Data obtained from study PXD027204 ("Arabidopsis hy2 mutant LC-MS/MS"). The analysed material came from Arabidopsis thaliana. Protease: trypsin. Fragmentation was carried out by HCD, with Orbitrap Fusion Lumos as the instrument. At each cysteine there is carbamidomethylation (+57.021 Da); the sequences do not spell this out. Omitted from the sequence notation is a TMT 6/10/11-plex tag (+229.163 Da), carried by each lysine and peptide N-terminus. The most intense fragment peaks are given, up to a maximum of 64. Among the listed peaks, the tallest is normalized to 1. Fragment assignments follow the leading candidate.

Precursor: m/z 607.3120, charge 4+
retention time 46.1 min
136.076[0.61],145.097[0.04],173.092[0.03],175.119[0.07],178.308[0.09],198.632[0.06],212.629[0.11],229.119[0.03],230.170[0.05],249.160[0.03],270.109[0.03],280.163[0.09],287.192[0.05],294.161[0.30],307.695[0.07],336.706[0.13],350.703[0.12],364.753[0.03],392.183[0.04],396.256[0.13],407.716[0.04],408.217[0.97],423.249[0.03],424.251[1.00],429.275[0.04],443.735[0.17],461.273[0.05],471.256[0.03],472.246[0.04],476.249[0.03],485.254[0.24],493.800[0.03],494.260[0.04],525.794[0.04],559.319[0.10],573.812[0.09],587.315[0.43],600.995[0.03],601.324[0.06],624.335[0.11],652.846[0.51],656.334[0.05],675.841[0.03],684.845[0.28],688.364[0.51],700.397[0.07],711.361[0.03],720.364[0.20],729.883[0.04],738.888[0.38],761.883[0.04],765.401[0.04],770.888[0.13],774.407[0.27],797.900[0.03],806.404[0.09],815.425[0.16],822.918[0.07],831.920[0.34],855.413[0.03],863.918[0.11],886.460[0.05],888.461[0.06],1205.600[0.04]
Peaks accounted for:
m/z 175.119: y1 +R
m/z 461.273: y5++
m/z 525.794: y6++ +E
m/z 656.334: y8++ +TC
m/z 684.845: y9++ +G
m/z 720.364: y10++ +A
m/z 770.888: y11++ +T
m/z 806.404: y12++ +A
m/z 863.918: y13++ +N(deam)
m/z 287.192: b1 +G
m/z 424.251: b2 +H
m/z 212.629: b2++
m/z 587.315: b3 +Y
m/z 294.161: b3++
m/z 700.397: b4 +L
m/z 350.703: b4++
m/z 815.425: b5 +N(deam)
m/z 408.217: b5++
m/z 886.460: b6 +A
m/z 443.735: b6++
m/z 494.260: b7++ +T
m/z 429.275: y5-CH4SO++
m/z 624.335: y8-CH4SO++
m/z 652.846: y9-CH4SO++
m/z 675.841: y9-H2O++
m/z 688.364: y10-CH4SO++
m/z 711.361: y10-H2O++
m/z 738.888: y11-CH4SO++
m/z 761.883: y11-H2O++
m/z 774.407: y12-CH4SO++
m/z 797.900: y12-NH3++
m/z 831.920: y13-CH4SO++
m/z 855.413: y13-NH3++
m/z 485.254: b7-H2O++
m/z 396.256: a2
m/z 559.319: a3
m/z 145.097: internal-AT-CO
m/z 173.092: internal-AT
m/z 229.119: internal-LN(deam)
m/z 392.183: internal-YLN(deam)
m/z 136.076: immonium Y
m/z 230.170: cleaved tag
Leading candidate: GHYLN(deam)ATAGTCEEM(ox)IKR
Confidence: toss-up
Alternative assignments: GHYLN(deam)ATAGTCEEM(ox)LKR - toss-up
The sequence fits with Ile and with Leu.
Measured neutral mass: 2425.219 Da